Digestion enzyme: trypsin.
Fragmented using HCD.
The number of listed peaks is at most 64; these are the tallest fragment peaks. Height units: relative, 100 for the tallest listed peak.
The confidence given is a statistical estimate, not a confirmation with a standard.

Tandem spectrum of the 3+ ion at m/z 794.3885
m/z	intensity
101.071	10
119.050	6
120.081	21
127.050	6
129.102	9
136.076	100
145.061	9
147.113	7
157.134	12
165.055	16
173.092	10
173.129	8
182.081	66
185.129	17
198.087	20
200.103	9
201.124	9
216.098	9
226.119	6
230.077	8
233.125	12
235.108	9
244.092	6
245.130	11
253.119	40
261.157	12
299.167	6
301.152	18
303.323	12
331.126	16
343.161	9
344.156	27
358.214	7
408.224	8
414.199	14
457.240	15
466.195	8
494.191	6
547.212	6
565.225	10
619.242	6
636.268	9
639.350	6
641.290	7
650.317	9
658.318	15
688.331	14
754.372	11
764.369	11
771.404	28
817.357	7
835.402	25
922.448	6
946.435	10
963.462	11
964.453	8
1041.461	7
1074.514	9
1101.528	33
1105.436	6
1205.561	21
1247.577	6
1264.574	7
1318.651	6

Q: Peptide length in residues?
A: 20 residues.

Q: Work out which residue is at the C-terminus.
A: Lysine [K].

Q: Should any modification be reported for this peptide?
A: Yes, specifically carbamylation on the N-terminus.

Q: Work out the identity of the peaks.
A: 101.07 (Imm-Q), 120.08 (Imm-F), 129.10 (y1-H2O), 136.08 (Imm-Y), 145.06 (b1), 147.11 (y1), 198.09 (b2-H2O), 216.10 (b2), 261.16 (y2), 344.16 (b3), 408.22 (y3), 457.24 (b4), 639.35 (b6-H2O), 764.37 (y6), 835.40 (y7), 946.44 (y8-NH3), 963.46 (y8), 1205.56 (y10), 1318.65 (y11)

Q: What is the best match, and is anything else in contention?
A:
#1 [+43.0058]-TAQLSLQDYLNQQANNQFNK (good)

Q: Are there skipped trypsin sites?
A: Count: 0.

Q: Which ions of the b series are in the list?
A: b1, b2, b3 and b4.

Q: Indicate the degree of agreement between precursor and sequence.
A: The error is +1.2 ppm, given a calculated m/z of 794.3875.

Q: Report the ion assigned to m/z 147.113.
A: m/z 147.113 represents y1, namely the last residue (K), charge 1+.